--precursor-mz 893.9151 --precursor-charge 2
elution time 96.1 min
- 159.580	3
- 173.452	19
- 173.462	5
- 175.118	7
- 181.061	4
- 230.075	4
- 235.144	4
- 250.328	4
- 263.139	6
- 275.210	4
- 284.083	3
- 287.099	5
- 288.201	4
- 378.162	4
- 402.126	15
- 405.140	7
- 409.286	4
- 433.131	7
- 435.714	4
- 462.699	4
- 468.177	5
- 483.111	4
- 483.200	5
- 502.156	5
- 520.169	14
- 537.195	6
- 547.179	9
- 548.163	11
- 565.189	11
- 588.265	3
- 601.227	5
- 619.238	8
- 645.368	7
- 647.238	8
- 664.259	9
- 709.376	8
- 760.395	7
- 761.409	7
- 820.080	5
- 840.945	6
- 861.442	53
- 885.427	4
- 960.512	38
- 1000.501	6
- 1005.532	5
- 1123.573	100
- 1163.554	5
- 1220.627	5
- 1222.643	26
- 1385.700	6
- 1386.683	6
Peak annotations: 175.12 is y1 | 288.20 is y2 | 645.37 is y6 | 760.40 is y7 | 861.44 is y8 | 960.51 is y9 | 1123.57 is y10 | 1222.64 is y11 | 1385.70 is y12 | 287.10 is b3 | 402.13 is b4 | 565.19 is b5 | 664.26 is b6 | 547.18 is b5-H2O | 548.16 is b5-NH3 | 647.24 is b6-NH3 | 537.20 is a5 | 230.08 is internal ND | 235.14 is internal YV-CO | 263.14 is internal YV
Candidate: DGNDYVYVTDNSGVIR 99%
Calculated monoisotopic mass: 1785.8170 Da; Cleavages seen: 10 of 15; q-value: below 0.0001; Order not fixed by the main ion series: D1-N3, N11-V14

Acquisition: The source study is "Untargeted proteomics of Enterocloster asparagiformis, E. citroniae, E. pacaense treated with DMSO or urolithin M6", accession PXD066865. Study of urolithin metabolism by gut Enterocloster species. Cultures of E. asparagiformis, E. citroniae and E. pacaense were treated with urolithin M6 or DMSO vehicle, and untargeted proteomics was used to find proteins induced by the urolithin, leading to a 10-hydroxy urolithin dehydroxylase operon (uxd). Sample conditions: material: cell lysate; treatment: vehicle (DMSO); time: 4 h. Peptides were produced with trypsin as the protease. Data were collected on Orbitrap Fusion.